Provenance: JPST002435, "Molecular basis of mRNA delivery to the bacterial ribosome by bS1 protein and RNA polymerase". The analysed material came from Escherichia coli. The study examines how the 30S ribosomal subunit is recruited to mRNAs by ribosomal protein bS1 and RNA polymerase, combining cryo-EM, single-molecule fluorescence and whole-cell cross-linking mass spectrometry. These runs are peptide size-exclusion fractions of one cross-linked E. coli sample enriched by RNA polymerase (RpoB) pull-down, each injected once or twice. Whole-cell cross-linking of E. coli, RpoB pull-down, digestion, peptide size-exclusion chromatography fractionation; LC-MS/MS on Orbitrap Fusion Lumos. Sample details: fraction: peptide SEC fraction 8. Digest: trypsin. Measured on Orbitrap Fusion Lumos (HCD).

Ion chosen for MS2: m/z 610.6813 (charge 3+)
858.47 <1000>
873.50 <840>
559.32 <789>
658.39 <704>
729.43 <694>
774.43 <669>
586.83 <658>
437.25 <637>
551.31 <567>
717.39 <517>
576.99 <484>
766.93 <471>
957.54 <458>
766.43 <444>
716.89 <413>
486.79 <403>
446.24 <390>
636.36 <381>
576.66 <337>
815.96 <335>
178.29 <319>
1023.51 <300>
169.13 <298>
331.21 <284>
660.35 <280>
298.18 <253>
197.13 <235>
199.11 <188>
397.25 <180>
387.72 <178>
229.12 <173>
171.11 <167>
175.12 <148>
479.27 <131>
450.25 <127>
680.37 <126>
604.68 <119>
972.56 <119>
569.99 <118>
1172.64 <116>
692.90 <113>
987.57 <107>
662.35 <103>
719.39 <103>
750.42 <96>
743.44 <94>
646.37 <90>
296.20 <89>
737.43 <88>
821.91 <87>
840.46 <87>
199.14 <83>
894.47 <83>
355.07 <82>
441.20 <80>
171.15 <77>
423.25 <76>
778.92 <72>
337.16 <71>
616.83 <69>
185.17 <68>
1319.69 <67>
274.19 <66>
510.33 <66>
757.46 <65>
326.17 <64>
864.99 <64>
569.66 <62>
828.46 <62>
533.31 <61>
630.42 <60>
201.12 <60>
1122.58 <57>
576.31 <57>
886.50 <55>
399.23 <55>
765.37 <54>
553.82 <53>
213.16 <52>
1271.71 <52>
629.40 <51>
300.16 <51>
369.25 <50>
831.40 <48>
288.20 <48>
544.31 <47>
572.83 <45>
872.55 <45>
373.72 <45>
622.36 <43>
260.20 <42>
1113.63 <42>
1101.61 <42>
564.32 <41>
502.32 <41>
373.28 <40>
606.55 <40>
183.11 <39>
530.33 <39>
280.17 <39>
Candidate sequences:
1. AHQLPVAGVVEAVIDGVR (99%)
Formula: C81H136N24O24
Matched intensity: 61%
Backbone bonds with an ion: 14 of 17
Protein match: Adenosine deaminase (add, Q8X661)
Protein positions: 107-124
Organism: Escherichia coli
Neutral mass: 1829.022 Da
Termini: one end was not made by the enzyme
Stretches of unproven order: A1-Q3, P5-V6
Peak annotations: 858.47 (y8), 873.50 (b9), 559.32 (y5), 658.39 (y6), 729.43 (y7), 774.43 (b8), 586.83 (b12^2), 437.25 (b9^2), 551.31 (b11^2), 957.54 (y9), 486.79 (b10^2), 446.24 (y4), 636.36 (b13^2), 169.13 (int(PV-28)), 331.21 (y3), 197.13 (int(PV)), 387.72 (b8^2), 229.12 (int(VE)), 171.11 (int(VA)), 175.12 (y1), 479.27 (y9^2), 450.25 (b4), 604.68 (p-18^3), 972.56 (b10), 1172.64 (b12), 692.90 (b14^2), 750.42 (b15^2), 646.37 (b6), 840.46 (y8-18), 199.14 (int(VV)), 171.15 (int(VV-28)), 778.92 (b16^2), 337.16 (b3), 185.17 (int(VI-28)), 274.19 (y2), 828.46 (b17^2), 201.12 (int(VE-28)), 399.23 (int(VVEA)), 213.16 (int(VI)), 1271.71 (b13), 300.16 (int(VEA)), 1113.63 (y11), 1101.61 (b11), 280.17 (y5^2)